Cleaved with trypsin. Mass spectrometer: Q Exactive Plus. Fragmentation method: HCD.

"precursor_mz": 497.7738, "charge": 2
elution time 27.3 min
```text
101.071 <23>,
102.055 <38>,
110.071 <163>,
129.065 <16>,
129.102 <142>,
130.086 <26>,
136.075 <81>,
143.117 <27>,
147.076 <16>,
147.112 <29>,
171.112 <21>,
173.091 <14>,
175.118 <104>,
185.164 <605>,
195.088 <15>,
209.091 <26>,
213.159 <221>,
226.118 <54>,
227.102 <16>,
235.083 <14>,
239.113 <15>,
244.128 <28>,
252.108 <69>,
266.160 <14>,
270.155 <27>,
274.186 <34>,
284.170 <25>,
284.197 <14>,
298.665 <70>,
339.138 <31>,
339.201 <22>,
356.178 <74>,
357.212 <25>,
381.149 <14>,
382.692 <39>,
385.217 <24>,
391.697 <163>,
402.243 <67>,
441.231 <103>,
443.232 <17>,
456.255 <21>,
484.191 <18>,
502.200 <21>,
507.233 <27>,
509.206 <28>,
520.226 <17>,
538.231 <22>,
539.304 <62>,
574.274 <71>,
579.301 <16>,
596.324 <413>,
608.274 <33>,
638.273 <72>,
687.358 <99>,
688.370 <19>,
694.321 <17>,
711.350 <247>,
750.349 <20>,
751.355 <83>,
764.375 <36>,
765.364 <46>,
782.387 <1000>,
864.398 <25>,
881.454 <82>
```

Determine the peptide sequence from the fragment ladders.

The precursor appears at m/z 497.7738 with charge 2+; its neutral mass is 993.533 Da.

y series, read from the C-terminus, beginning at water plus a proton (19.018):
y1 175.118: +156.100 = R
y2 274.186: +99.068 = V
y3 402.243: +128.057 = Q
y4 539.304: +137.061 = H
y5 596.324: +57.020 = G
y6 711.350: +115.026 = D
y7 782.387: +71.037 = A
y8 881.454: +99.067 = V
What remains between the final y ion and the whole peptide (MH+)? 113.09 = L/I

b series, N-terminal residue first, counted from a proton (1.007):
b2 213.159: +212.152 = a gap that may be L/I + V (this step gives no order)
b3 284.197: +71.038 = A

Sequence matched: LVADGHQVR (theoretical mass 993.536 Da). The mass differences alone cannot distinguish L from I.

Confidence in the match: 99%
Peak labels:
y(1) 175.118
y(2) 274.186
y(3) 402.243
y(4) 539.304
y(4)²⁺ 270.155
y(5) 596.324
y(5)²⁺ 298.665
y(6) 711.350
y(6)²⁺ 356.178
y(7) 782.387
y(7)²⁺ 391.697
y(8) 881.454
y(8)²⁺ 441.231
b(2) 213.159
b(3) 284.197
y(3)-NH3 385.217
y(5)-NH3 579.301
y(6)-NH3 694.321
y(7)-H2O 764.375
y(7)-NH3 765.364
y(7)-H2O²⁺ 382.692
a(2) 185.164
internal-VA-CO 143.117
internal-VA 171.112
internal-GH 195.088
internal-ADGH 381.149
imm Q 101.071
imm H 110.071